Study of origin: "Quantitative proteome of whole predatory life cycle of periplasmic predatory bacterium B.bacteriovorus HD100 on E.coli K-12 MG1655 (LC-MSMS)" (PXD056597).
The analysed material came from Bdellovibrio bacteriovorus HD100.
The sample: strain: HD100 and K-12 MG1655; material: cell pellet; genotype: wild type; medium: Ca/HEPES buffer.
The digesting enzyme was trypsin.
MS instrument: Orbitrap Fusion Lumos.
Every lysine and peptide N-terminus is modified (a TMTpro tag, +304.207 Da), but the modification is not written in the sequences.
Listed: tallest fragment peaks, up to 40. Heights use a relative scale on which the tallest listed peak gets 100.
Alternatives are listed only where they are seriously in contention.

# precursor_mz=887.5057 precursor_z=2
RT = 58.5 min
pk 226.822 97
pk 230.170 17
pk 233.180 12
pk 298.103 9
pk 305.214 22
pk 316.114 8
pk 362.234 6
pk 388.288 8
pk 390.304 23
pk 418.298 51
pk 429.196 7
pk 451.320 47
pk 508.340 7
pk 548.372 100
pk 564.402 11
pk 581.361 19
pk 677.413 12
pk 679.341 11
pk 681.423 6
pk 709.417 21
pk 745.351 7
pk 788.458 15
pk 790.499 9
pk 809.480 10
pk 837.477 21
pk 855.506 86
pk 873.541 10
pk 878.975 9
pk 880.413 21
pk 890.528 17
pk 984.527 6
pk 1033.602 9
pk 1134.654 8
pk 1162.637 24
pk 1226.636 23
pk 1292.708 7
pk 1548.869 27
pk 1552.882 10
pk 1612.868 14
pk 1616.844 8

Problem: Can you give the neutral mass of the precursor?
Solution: Applying (m/z − 1.00728) × 2 yields 1772.997 Da.

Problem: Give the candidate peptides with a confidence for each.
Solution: IYQQM(ox)LEPK (99%)

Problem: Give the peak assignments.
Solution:
tag ion 305.21
a1 390.30
b1 418.30
y1 451.32
y2 548.37
b2 581.36
y3 677.41
a3 681.42
b3 709.42
y4 790.50
a4 809.48
b4 837.48
precursor-CH4SO 2+ 855.51
y5-CH4SO 873.54
b6-CH4SO 1033.60
b7-CH4SO 1162.64
b7 1226.64
y8-CH4SO 1292.71

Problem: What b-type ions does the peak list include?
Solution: b1, b2, b3, b4 and b7.

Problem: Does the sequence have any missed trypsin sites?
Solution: The peptide contains none.